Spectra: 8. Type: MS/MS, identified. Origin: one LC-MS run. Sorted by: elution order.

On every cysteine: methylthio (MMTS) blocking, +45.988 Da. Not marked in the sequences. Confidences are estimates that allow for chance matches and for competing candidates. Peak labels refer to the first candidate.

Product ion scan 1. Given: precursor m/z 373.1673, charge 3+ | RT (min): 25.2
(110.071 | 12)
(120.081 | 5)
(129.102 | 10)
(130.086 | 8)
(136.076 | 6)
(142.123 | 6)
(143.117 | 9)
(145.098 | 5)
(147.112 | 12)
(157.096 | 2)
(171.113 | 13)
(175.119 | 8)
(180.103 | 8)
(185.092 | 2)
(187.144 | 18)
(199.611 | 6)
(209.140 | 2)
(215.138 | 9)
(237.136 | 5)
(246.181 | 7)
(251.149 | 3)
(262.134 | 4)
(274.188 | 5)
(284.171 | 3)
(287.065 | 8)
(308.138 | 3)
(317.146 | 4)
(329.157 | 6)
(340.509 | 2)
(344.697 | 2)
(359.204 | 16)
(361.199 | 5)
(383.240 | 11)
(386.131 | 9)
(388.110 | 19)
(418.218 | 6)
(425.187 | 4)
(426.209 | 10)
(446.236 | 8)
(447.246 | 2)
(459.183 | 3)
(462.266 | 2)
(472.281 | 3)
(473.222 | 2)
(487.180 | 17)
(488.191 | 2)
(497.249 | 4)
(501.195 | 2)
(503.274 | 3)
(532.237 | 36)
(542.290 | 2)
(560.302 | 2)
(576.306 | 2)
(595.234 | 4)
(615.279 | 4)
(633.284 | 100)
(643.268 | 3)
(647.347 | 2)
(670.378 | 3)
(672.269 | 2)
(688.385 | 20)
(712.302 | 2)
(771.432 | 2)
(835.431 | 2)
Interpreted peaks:
359.204,y3
426.209,b4
446.236,y4
180.103,y3^2
175.119,y1
329.157,b3
262.134,b5^2
595.234,y5
473.222,y8^2
672.269,b6
Top candidate: GDRPPCSPSR
Assignment confidence: 90%
Other possibilities: none
Stretches of unproven order: G1-D2, P8-S9

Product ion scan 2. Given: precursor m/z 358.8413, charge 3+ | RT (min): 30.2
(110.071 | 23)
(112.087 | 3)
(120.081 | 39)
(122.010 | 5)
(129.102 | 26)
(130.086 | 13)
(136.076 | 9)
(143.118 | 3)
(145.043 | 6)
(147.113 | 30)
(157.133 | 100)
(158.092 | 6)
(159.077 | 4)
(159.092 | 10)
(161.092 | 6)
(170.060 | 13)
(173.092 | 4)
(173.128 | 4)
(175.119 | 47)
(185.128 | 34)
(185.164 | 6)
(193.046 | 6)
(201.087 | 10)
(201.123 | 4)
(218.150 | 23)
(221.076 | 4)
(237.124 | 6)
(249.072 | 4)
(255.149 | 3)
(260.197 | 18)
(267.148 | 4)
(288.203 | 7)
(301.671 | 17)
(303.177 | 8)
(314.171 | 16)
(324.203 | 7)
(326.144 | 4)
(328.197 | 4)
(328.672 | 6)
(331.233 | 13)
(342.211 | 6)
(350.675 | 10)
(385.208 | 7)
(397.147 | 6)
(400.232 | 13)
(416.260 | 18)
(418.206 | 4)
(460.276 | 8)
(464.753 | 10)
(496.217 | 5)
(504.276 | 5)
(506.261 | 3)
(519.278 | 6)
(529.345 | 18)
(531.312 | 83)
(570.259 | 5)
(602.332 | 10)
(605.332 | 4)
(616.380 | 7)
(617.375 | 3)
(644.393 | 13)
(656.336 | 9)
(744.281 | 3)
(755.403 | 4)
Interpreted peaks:
147.113,y1
129.102,y1-18
110.071,Imm-H
260.197,y2
130.086,y1-17
656.336,y6
328.672,y6^2
519.278,y5
193.046,a2
755.403,y7
Top candidate: ACVVHGSDLK
Assignment confidence: 90%
Other possibilities: none
Stretches of unproven order: A1-V3, G6-D8

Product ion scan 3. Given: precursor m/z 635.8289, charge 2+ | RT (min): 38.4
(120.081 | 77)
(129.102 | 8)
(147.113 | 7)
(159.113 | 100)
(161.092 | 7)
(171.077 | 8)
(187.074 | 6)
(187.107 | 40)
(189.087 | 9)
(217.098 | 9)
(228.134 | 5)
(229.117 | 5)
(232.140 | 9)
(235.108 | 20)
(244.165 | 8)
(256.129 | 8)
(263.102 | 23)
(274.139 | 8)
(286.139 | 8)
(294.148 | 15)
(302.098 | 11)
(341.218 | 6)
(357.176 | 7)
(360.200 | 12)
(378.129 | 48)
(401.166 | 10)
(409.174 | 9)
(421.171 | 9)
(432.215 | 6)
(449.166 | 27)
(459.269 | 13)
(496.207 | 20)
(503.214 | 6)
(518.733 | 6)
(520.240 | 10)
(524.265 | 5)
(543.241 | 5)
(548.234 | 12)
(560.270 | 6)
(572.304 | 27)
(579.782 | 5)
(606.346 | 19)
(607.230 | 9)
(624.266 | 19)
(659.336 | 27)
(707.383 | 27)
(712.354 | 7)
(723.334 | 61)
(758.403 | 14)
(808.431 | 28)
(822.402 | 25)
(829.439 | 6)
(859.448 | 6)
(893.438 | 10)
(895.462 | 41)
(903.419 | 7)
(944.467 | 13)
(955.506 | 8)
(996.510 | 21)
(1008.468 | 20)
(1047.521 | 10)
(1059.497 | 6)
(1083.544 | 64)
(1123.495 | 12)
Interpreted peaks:
159.113,a2
120.081,Imm-F
1083.544,y10
895.462,y8
187.107,b2
808.431,y7
707.383,y6
996.510,y9
459.269,y4
360.200,y3
232.140,y2
189.087,int(ST)
171.077,int(ST-18)
256.129,b3-18
274.139,b3
161.092,int(ST-28)
357.176,b4-18
228.134,int(VQ)
Top candidate: SVSTSTTFVQGR selected as M+1
Assignment confidence: 90%
Other possibilities: none
Stretches of unproven order: S1-V2, T7-F8, G11-R12

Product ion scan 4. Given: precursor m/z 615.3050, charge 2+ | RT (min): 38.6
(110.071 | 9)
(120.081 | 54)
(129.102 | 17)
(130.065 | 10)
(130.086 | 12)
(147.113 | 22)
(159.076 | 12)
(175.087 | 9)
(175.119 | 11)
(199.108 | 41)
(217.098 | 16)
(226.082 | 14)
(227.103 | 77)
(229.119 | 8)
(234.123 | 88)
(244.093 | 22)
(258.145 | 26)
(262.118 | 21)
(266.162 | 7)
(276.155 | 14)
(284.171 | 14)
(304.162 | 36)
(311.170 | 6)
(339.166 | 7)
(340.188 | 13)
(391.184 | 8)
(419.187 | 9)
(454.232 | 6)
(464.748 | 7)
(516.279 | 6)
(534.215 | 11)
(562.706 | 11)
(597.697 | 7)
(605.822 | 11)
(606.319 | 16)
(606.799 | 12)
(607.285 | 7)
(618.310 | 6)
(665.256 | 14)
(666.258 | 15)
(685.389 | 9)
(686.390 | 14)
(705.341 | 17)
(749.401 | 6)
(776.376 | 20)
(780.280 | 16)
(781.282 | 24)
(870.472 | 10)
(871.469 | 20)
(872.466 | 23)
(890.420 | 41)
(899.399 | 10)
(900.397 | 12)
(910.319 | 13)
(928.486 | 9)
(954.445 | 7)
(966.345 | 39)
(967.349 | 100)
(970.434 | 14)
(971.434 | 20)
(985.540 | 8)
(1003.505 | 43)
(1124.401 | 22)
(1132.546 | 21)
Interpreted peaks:
227.103,b2
1003.505,y9
890.420,y8
199.108,a2
258.145,y2-18
147.113,y1
1132.546,y10
776.376,y7
705.341,y6
129.102,y1-18
276.155,y2
340.188,b3
606.799,precursor-17^2
130.086,y1-17
391.184,y3
954.445,b9
618.310,y5
454.232,b4
Top candidate: PEINASNLDEK
Assignment confidence: 99%
Other possibilities: none
From protein: Isopentenyl-diphosphate Delta-isomerase 1 (Idi1, O35760); Stretches of unproven order: N7-L8
Apparently also in the isolation window: NFGEDMDDER, 2+, precursor 614.24. Ions: y1 175.119, b2 262.118, y2 304.162, y3 419.187, y4 534.215, y5 665.256, y6 780.280, y8 966.345

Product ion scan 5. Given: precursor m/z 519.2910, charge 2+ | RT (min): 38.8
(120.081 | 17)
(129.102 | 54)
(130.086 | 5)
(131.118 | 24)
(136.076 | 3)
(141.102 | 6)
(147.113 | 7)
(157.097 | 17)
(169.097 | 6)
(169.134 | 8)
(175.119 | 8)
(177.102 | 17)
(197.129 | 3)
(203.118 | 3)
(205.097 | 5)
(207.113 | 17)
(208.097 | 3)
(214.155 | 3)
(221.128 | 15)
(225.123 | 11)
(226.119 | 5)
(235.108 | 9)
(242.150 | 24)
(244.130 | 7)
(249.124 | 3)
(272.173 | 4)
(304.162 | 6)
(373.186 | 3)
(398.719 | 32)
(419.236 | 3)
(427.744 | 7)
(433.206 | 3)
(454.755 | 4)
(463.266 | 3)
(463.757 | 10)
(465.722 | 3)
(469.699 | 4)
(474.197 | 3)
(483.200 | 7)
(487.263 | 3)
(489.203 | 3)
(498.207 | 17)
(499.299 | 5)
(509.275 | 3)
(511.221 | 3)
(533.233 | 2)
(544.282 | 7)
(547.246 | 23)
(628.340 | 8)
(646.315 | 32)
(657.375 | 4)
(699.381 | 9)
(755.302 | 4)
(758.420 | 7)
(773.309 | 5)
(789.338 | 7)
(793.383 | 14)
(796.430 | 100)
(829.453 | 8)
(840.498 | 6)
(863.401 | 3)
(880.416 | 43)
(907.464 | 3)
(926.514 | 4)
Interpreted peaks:
796.430,y7
398.719,y7^2
242.150,b2
225.123,b2-17
699.381,y6
175.119,y1
628.340,y5
499.299,y4
272.173,y2
214.155,a2
907.464,y8-17
Top candidate: LQPAENLPR
Assignment confidence: 99%
Other possibilities: none
From protein: Peroxisomal ATPase PEX1 (Pex1, D3ZZB2); Stretches of unproven order: L1-Q2, N6-L7

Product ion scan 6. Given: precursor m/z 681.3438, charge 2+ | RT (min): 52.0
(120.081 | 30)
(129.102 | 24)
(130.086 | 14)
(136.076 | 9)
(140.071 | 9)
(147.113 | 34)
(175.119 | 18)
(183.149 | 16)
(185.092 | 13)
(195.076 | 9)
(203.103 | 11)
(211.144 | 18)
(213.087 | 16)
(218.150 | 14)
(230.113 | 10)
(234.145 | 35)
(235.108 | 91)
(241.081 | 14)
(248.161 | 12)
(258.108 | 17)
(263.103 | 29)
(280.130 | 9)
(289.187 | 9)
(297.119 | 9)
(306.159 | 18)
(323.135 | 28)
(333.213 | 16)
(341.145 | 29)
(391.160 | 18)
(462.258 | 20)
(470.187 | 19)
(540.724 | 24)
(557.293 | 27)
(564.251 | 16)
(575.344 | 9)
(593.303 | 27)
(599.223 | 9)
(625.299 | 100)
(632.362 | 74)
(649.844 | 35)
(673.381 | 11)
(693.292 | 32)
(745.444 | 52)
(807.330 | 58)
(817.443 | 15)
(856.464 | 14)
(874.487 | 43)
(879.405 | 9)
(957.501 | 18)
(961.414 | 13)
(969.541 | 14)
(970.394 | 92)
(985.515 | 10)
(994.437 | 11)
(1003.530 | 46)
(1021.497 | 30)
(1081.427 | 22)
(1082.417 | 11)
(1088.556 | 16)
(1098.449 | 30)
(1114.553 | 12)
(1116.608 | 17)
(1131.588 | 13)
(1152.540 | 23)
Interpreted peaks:
632.362,y6
745.444,y7
1003.530,y9
874.487,y8
234.145,y2
147.113,y1
341.145,b3-18
557.293,y10-18^2
129.102,y1-18
462.258,y4
470.187,b4-18
333.213,y3
213.087,b2-18
130.086,y1-17
1131.588,y10
1114.553,y10-17
203.103,a2
985.515,y9-18
575.344,y5
Top candidate: ETQEELGLEVSK
Assignment confidence: 99%
Other possibilities: none
Stretches of unproven order: E1-T2
Apparently also in the isolation window: DFQYNEEEMR, 2+, precursor 680.78. Ions: y1 175.119, b2 263.103, y2 306.159, b3 391.160, y6 807.330, y7 970.394, y8 1098.449

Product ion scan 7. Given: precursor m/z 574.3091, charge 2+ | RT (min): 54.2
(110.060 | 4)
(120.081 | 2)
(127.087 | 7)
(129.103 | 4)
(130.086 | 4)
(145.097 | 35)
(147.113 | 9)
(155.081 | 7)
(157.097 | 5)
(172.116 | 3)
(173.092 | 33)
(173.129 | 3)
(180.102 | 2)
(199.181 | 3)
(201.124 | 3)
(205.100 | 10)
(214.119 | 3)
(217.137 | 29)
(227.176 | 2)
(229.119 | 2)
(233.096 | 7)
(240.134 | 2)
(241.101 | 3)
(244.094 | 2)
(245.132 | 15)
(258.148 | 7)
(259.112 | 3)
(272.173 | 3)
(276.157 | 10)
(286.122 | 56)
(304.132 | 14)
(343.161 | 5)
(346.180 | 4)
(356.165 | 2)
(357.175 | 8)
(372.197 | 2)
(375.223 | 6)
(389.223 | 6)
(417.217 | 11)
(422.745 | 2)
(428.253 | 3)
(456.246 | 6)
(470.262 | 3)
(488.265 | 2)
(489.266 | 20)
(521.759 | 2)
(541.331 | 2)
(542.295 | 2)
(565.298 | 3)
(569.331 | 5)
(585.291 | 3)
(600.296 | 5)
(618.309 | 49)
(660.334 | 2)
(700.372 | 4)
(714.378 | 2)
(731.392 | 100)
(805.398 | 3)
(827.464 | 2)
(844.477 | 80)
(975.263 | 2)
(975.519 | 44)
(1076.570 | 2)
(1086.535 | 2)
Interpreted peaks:
731.392,y6
844.477,y7
286.122,b3-18
618.309,y5
975.519,y8
145.097,a2
173.092,b2
217.137,int(ML-28)
489.266,y4
245.132,int(ML)
304.132,b3
417.217,b4
276.157,y2
205.100,int(TM-28)
147.113,y1
357.175,int(IEN)
233.096,int(TM)
155.081,b2-18
456.246,int(IENV)
375.223,y3
389.223,a4
343.161,int(ENV)
600.296,y5-18
130.086,y1-17
346.180,int(TML)
129.103,y1-18
565.298,precursor-18^2
201.124,int(VE-28)
199.181,int(LI-28)
470.262,int(LIEN)
214.119,int(NV)
488.265,y8^2
244.094,int(EN)
1076.570,y9
422.745,y7^2
229.119,int(VE)
227.176,int(LI)
Top candidate: ATMLIENVEK
Assignment confidence: 99%
Other possibilities: none
From protein: Long-chain-fatty-acid--CoA ligase 5 (Acsl5, O88813); Stretches of unproven order: none

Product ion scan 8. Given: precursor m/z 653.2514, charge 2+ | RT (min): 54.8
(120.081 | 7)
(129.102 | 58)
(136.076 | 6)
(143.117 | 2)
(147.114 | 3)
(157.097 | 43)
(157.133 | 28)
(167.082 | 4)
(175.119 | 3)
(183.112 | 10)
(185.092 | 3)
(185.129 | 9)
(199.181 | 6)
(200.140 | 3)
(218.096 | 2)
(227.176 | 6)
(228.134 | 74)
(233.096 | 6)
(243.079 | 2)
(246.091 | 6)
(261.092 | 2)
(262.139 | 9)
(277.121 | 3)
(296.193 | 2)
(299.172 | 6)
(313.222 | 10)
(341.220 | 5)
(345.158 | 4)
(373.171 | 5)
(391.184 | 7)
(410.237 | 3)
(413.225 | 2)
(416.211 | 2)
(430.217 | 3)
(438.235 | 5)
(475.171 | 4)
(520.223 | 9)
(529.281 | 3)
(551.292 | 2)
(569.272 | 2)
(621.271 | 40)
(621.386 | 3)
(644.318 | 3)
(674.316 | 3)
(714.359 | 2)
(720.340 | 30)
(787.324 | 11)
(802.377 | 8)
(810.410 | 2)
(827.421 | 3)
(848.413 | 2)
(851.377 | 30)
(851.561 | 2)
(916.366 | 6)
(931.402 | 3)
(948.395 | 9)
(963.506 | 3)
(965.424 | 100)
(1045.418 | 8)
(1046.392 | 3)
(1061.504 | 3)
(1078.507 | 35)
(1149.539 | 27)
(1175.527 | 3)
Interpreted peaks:
787.324,y6
1045.418,y8
120.081,Imm-F
233.096,a2
916.366,y7
175.119,y1
551.292,y4
243.079,b2-18
261.092,b2
Top candidate: EMEESCTFQR
Assignment confidence: 90%
Other possibilities: none
From protein: Poly (ADP-ribose) polymerase family, member 9 (Parp9, A0A8I6AD67); Stretches of unproven order: E1-M2, S5-C6, T7-Q9
Apparently also in the isolation window: GVAINMVTEEDK, 2+, precursor 653.32. Ions: y1 147.114, b2 157.097, b3 228.134, y2 262.139, b4 341.220, y3 391.184, y4 520.223, y5 621.271, y6 720.340, y7 851.377, y8 965.424, y9 1078.507

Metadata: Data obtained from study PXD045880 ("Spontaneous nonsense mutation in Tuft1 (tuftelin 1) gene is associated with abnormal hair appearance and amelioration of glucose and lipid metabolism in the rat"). In terms of species, the sample is from Rattus norvegicus. The study asks how a spontaneous nonsense mutation in the Tuft1 gene, found in the BXH6 recombinant inbred rat strain, affects glucose and lipid metabolism. Liver proteomes of four wild-type and four Tuft1 mutant BXH6 rats were compared by label-free DDA proteomics. Recorded for this sample: strain: BXH6 recombinant inbred; material: liver; genotype: wild type. The protease used was trypsin. Fragmentation by HCD; spectra measured on Orbitrap Exploris 480.